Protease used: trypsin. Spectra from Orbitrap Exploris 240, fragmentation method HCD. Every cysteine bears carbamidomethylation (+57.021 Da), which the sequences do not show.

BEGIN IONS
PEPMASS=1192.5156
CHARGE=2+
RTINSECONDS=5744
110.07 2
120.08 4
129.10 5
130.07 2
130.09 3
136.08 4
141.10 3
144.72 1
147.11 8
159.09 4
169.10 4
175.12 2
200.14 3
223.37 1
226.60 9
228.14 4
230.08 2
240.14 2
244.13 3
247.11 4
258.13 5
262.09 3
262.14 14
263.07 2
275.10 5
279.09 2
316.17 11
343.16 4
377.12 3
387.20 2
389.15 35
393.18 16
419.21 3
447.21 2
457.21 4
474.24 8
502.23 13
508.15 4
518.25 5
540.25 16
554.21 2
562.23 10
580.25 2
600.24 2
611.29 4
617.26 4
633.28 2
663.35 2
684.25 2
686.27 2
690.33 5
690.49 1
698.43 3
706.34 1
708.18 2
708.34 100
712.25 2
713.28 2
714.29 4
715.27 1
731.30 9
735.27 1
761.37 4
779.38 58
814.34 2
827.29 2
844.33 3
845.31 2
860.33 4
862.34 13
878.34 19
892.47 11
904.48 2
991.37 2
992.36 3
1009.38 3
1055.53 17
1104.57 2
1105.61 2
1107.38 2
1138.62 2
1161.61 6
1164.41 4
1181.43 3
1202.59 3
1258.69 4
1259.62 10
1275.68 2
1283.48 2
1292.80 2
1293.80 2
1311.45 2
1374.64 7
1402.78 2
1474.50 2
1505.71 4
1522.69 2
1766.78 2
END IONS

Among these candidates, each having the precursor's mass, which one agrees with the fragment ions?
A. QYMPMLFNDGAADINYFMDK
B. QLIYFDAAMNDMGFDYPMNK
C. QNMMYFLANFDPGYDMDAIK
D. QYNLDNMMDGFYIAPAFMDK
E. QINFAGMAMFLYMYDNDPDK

The answer is QYNLDNMMDGFYIAPAFMDK, option D. Per candidate, the matched b and y ions number 4 for A, 1 for B, 1 for C, 12 for D and 2 for E.

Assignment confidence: highly likely
Marked peaks:
  708.34 y6
  779.38 y7
  389.15 b3-NH3
  1055.53 y9
  393.18 y3
  540.25 y4
  262.14 y2
  862.34 b7-NH3
  502.23 b4-NH3
  892.47 y8
  316.17 int(PAF)
  1259.62 y11
  562.23 int(PAFMD)
  731.30 b6-NH3
  147.11 y1
  1374.64 y12
  690.33 y6-H2O
  129.10 y1-H2O
  275.10 b2-NH3
  228.14 int(NL)
  343.16 int(NLD)
  120.08 immonium F
  169.10 int(AP)
  136.08 immonium Y
  457.21 int(NLDN)
  611.29 y5
  617.26 b5-NH3
  761.37 y7-H2O
  200.14 int(NL-CO)
  130.09 y1-NH3
  1202.59 y10
  141.10 int(AP-CO)
  244.13 y2-H2O
  240.14 int(APA)
  447.21 int(PAFM)
  230.08 int(DN)